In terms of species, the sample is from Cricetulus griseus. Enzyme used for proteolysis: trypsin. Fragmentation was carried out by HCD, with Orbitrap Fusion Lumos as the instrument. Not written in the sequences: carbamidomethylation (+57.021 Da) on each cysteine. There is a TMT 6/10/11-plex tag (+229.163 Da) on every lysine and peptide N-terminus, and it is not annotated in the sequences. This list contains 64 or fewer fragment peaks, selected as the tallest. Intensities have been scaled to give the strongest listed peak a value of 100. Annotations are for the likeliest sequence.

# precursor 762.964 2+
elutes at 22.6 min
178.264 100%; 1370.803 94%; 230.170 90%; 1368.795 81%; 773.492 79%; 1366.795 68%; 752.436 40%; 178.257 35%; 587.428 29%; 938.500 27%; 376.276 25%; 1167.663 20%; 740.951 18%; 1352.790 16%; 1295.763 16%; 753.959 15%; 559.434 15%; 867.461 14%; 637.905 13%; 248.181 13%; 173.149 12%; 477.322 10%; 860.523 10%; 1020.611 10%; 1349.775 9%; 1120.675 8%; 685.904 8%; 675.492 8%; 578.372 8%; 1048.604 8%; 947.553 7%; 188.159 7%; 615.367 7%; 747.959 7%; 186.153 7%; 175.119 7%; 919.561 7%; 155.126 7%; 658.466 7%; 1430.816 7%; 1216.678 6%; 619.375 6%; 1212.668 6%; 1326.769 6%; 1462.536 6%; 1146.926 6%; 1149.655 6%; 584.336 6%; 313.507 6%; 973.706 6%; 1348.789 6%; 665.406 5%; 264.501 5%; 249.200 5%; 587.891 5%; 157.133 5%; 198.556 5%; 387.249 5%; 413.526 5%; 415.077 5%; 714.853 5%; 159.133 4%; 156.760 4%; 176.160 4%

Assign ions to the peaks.
376.28 (y1 +K), 477.32 (y2 +T), 578.37 (y3 +T), 665.41 (y4 +S), 752.44 (y5 +S), 867.46 (y6 +D), 938.50 (y7 +A), 587.43 (b1 +K), 658.47 (b2 +A), 773.49 (b3 +D), 860.52 (b4 +S), 947.55 (b5 +S), 1048.60 (b6 +T), 1149.66 (b7 +T), 559.43 (a1), 919.56 (a5), 1020.61 (a6), 753.96 (parent-H2O 2+), 230.17 (tag ion)

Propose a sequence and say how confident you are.
KADSSTTK
Reliability: secure
Could also be: none in contention

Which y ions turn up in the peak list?
y1, y2, y3, y4, y5, y6 and y7.

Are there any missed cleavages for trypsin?
1 (after K1).